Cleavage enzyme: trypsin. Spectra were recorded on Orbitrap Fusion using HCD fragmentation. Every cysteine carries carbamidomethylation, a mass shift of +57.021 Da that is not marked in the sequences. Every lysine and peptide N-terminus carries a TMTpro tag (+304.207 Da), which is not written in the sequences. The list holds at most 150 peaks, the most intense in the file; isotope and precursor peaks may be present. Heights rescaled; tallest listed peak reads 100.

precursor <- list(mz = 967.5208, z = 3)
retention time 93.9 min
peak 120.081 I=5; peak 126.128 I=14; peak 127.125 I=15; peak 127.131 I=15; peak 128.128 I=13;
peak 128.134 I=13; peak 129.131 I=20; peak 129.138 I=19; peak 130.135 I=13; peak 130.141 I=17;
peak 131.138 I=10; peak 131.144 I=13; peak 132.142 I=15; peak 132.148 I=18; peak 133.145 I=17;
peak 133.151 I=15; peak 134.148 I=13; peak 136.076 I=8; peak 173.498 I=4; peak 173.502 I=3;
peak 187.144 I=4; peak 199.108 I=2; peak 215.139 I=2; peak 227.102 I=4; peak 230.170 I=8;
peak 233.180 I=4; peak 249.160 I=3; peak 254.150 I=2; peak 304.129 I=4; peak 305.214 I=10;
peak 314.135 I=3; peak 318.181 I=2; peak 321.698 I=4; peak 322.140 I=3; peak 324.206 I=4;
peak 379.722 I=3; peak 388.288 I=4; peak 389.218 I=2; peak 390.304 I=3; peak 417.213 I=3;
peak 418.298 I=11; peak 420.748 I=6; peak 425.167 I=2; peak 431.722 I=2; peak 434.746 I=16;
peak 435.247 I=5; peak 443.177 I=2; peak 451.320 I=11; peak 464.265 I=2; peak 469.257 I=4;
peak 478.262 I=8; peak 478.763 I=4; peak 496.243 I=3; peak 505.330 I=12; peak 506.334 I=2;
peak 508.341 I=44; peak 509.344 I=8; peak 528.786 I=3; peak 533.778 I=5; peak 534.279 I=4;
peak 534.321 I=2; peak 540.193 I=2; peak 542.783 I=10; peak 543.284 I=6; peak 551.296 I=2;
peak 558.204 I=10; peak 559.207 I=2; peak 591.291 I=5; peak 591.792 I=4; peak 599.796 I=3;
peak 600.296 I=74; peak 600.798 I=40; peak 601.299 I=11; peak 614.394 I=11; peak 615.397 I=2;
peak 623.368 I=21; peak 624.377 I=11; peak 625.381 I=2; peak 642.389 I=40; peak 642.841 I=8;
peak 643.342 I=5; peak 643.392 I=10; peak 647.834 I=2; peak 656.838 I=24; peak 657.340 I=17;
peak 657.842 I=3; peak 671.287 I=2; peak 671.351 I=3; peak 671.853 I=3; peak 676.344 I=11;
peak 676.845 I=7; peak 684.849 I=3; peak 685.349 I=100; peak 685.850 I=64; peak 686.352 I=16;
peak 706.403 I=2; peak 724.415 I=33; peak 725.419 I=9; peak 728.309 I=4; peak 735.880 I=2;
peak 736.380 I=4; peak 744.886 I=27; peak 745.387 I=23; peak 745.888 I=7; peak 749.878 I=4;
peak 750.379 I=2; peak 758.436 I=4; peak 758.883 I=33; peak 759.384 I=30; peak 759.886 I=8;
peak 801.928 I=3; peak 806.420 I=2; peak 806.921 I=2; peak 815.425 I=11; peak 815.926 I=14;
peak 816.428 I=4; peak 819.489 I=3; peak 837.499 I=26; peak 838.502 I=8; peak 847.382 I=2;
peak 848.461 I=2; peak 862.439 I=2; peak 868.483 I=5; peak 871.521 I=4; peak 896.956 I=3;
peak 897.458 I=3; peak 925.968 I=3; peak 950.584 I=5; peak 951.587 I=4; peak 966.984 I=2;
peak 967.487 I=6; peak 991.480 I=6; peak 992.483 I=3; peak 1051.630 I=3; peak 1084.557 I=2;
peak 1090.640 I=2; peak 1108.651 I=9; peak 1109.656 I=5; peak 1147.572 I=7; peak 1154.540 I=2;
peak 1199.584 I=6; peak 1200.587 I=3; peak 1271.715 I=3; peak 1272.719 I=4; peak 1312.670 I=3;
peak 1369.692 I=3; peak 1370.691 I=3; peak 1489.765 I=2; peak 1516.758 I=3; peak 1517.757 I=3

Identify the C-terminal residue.
Lysine [K].

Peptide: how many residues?
Number of residues: 21.

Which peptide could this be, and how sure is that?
{"ISHPESEDLGFLYGTILTDGK": "99%"}

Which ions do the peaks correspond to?
y1 451.320, y2 508.341, y3 623.368, y4 724.415, y5 837.499, y6 950.584, y7 1051.630, y8 1108.651, y9 1271.715, b1 418.298, b2 505.330, b3 642.389, b3(2+) 321.698, b5 868.483, b5(2+) 434.746, b6(2+) 478.262, b7 1084.557, b7(2+) 542.783, b8 1199.584, b8(2+) 600.296, b9 1312.670, b9(2+) 656.838, b10 1369.692, b10(2+) 685.349, b11 1516.758, b11(2+) 758.883, b12(2+) 815.425, b13(2+) 896.956, y4-18 706.403, y5-18 819.489, y8-18 1090.640, b6-18(2+) 469.257, b7-18(2+) 533.778, b8-18(2+) 591.291, b9-18(2+) 647.834, b10-18(2+) 676.344, b11-18(2+) 749.878, b12-18(2+) 806.420, a1 390.304, a3 614.394, int(TI-28) 187.144, int(PE-28) 199.108, int(TI) 215.139, int(PE) 227.102, int(YGT-18) 304.129, int(PES) 314.135, int(LGF) 318.181, int(YGT) 322.140, int(PESE) 443.177, int(PESED) 558.204, int(PESEDL) 671.287, F immonium 120.081, Y immonium 136.076, cleaved tag 305.214, reporter 126.128, reporter 127.125, reporter 127.131, reporter 128.128, reporter 128.134, reporter 129.131, reporter 129.138, reporter 130.135, reporter 130.141, reporter 131.138, reporter 131.144, reporter 132.142, reporter 132.148, reporter 133.145, reporter 133.151, reporter 134.148, b5(2+) iso1 435.247, b6(2+) iso1 478.763, b2 iso1 506.334, y2 iso1 509.344, b7-18(2+) iso1 534.279, b7(2+) iso1 543.284, int(PESED) iso1 559.207, b8-18(2+) iso1 591.792, b8(2+) iso1 600.798, b8(2+) iso2 601.299, a3 iso1 615.397, y3 iso1 624.377, y3 iso2 625.381, b3 iso1 643.392, b9(2+) iso1 657.340, b9(2+) iso2 657.842, b10-18(2+) iso1 676.845, b10(2+) iso1 685.850, b10(2+) iso2 686.352, y4 iso1 725.419, b11-18(2+) iso1 750.379, b11(2+) iso1 759.384, b11(2+) iso2 759.886, b12-18(2+) iso1 806.921, b12(2+) iso1 815.926, b12(2+) iso2 816.428, y5 iso1 838.502, b13(2+) iso1 897.458, y6 iso1 951.587, y8 iso1 1109.656, b8 iso1 1200.587, y9 iso1 1272.719, b10 iso1 1370.691, b11 iso1 1517.757